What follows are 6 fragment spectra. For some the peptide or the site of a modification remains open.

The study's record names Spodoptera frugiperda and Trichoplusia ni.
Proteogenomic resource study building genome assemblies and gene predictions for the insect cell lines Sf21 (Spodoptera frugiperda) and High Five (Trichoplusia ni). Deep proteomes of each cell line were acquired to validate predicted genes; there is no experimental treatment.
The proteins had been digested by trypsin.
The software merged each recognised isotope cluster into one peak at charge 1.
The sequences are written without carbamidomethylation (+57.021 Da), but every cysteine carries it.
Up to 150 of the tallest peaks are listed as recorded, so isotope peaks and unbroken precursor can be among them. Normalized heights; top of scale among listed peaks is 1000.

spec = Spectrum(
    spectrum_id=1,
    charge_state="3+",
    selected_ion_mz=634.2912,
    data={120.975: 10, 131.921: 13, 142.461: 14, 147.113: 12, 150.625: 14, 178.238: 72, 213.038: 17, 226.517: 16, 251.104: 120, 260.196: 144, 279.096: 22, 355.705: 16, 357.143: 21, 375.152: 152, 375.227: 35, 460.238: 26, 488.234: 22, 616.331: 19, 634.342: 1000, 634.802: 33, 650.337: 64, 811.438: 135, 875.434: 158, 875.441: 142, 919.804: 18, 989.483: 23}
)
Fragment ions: none made
Hits: unassigned

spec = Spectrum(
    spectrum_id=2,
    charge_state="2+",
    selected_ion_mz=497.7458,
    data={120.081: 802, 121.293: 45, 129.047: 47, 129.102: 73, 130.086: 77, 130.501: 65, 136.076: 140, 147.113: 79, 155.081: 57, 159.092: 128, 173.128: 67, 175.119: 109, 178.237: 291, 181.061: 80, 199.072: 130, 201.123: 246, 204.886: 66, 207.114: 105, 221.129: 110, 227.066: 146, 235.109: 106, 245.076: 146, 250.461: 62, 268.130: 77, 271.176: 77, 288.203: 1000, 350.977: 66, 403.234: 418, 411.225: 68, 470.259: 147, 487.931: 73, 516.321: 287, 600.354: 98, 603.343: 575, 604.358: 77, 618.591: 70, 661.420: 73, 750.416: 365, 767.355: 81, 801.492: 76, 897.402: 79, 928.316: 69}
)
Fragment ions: 175.119 -> y1 +R; 288.203 -> y2 +L; 403.234 -> y3 +D; 516.321 -> y4 +L; 603.343 -> y5 +S; 750.416 -> y6 +F; 245.076 -> b2 +ED; 271.176 -> y2-NH3; 227.066 -> b2-H2O; 173.128 -> internal-SL-CO; 201.123 -> internal-SL; 207.114 -> internal-FS-CO; 235.109 -> internal-FS; 120.081 -> Imm-F
Hits:
1. EDFSLDLR [secure, 98%]
Calculated mass: 993.4767 Da
Order taken from the database: E1-D2

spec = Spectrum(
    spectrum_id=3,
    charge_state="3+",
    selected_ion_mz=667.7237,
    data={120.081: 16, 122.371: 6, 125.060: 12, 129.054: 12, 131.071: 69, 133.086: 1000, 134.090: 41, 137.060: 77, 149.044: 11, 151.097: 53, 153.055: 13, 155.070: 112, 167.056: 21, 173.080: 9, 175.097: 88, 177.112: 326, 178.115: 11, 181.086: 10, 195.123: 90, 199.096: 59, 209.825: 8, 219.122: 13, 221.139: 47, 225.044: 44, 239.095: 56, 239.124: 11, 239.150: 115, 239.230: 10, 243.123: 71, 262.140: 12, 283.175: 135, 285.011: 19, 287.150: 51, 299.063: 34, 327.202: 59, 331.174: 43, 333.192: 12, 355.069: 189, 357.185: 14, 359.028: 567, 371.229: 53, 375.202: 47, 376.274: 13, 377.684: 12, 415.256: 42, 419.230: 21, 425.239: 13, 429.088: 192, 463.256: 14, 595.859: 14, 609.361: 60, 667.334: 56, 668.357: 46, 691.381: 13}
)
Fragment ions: none made
Hits: unassigned

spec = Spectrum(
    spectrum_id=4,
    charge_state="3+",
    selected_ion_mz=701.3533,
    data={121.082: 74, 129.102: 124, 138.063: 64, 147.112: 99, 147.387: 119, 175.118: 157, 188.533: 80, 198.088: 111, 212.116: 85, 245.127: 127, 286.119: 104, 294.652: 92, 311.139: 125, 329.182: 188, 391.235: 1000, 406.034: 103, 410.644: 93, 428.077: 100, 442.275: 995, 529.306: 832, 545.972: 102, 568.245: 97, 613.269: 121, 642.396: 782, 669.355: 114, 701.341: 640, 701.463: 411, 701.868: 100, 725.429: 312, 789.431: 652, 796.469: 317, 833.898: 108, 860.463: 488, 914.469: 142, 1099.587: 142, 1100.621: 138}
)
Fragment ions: none made
Hits: no peptide assigned

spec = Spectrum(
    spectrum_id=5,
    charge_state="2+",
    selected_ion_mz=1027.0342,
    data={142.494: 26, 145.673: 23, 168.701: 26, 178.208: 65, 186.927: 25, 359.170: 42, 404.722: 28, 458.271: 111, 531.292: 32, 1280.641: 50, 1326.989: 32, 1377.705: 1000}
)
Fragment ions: none made
Hits: unassigned

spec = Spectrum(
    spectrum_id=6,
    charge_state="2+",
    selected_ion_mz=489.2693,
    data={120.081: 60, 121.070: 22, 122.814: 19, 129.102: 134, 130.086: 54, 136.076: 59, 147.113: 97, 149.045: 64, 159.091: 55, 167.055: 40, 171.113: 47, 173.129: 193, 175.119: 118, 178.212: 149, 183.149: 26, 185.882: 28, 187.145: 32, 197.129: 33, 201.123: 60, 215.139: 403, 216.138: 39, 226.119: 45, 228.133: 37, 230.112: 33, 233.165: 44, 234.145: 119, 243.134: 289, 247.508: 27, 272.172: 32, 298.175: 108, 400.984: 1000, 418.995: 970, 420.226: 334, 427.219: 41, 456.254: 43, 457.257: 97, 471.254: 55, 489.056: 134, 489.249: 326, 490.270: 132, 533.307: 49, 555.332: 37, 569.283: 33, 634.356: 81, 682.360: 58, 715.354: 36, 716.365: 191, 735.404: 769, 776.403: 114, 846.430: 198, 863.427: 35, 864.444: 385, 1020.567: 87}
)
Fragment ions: 147.113 -> y1 +K; 234.145 -> y2 +S; 420.226 -> y3 +W; 533.307 -> y4 +I; 634.356 -> y5 +T; 735.404 -> y6 +T; 864.444 -> y7 +E; 243.134 -> b2 +LE; 129.102 -> y1-H2O; 130.086 -> y1-NH3; 216.138 -> y2-H2O; 846.430 -> y7-H2O; 427.219 -> b4-H2O; 215.139 -> a2; 159.091 -> Imm-W
Hits:
1. LETTIWSK [secure, 99%]
Calculated mass: 976.5229 Da
Order taken from the database: none